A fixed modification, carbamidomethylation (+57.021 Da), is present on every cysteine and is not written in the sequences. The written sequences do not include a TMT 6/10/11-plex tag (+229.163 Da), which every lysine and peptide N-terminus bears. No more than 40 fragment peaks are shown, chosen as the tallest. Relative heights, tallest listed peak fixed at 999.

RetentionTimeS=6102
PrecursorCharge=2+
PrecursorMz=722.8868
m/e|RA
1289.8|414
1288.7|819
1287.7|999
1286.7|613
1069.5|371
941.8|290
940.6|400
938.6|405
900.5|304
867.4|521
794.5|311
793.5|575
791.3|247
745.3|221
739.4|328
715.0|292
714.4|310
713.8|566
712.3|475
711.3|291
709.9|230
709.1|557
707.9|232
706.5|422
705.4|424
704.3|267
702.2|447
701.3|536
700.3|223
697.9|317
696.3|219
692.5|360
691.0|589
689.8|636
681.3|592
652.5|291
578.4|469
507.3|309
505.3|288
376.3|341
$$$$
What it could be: {"GSMFSQAMK": "99%"}
Modifications: only the fixed ones
Formula: C57[13C]8H107N13[15N]2O17S2
Precursor mass error: -2.0 ppm
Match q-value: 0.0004
Source protein: A-kinase anchor protein 10, mitochondrial (AKAP10, O43572)
Position in protein: 612-620
Species: Homo sapiens
Observed mass: 1443.759 Da
Peak labels:
- y5, 793.5
- p-H2O^2, 713.8
- b6, 867.4
- y3, 578.4
- b7, 938.6
- y6, 940.6
- b8, 1069.5
- y1, 376.3
- b5, 739.4
- y5 M+1, 794.5
- y2, 507.3
- b4, 652.5
- a5, 711.3
- y6 M+1, 941.8
- b3, 505.3

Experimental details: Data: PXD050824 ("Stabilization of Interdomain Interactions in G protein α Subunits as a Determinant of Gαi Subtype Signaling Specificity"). Origin (species): Homo sapiens. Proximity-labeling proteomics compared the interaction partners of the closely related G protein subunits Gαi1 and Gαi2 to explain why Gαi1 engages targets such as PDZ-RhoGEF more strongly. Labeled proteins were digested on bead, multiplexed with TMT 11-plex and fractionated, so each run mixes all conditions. Peptides were produced with trypsin as the protease. The instrument was Orbitrap Fusion, and the fragmentation method was CID. Expect fragment mass errors of up to 0.5 m/z.